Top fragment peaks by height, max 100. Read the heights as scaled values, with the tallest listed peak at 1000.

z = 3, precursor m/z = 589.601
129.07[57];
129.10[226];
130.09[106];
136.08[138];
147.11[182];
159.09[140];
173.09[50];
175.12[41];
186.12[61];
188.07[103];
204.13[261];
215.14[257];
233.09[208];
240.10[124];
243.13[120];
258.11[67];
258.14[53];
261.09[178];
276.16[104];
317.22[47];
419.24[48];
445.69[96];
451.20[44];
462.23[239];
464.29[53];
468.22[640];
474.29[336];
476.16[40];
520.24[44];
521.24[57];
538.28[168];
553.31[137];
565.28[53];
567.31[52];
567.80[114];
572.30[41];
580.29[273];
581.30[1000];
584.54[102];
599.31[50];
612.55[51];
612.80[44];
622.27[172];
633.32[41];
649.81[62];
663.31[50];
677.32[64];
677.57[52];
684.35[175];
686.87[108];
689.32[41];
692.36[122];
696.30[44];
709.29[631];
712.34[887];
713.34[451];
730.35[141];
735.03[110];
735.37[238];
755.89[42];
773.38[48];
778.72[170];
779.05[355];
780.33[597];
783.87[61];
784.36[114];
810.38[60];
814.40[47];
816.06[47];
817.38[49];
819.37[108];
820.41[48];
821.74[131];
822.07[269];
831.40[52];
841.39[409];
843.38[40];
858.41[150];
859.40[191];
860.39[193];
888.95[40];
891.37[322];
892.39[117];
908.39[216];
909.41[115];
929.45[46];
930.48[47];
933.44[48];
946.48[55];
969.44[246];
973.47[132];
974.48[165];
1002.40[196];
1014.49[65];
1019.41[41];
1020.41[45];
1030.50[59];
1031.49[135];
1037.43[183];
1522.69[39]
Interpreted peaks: 147.11 y1, 276.16 y2, 462.23 y3, 622.27 y4, 709.29 y5, 780.33 y6, 908.39 y7, 1037.43 y8, 783.87 y12++, 819.37 y13++, 599.31 b5, 730.35 b6, 859.40 b7, 129.10 y1-H2O, 130.09 y1-NH3, 258.14 y2-H2O, 891.37 y7-NH3, 445.69 y7-H2O++, 1019.41 y8-H2O, 1020.41 y8-NH3, 468.22 b4-H2O, 581.30 b5-H2O, 712.34 b6-H2O, 713.34 b6-NH3, 841.39 b7-H2O, 969.44 b8-H2O, 521.24 b9-NH3++, 173.09 a2, 831.40 a7, 233.09 internal ME-CO, 240.10 internal EQ-H2O, 258.11 internal EQ, 261.09 internal ME, 476.16 internal C(cam)WE, 159.09 immonium W, 784.36 y12++ isotope
Best match: EAERLMEQASC(cam)WEK
Confidence in the match: 99%
Other candidates: none in contention
Modifications: carbamidomethylation on C11
Elemental formula: C73H115N21O26S2
Monoisotopic mass: 1765.7764 Da
Cleavages seen: 11 of 13
Protein: Histone acetyltransferase KAT6B (KAT6B, Q8WYB5)
Location: 1007-1020
Species: Homo sapiens
Neutral mass: 1765.781 Da

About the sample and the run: The sample derives from Homo sapiens. The sample: strain: U2OS; treatment: hydroxyurea; time: 2 h; extract: His10-SUMO-2 conjugate purification (denaturing). Proteins were proteolysed with trypsin. Ion dissociation was performed by HCD.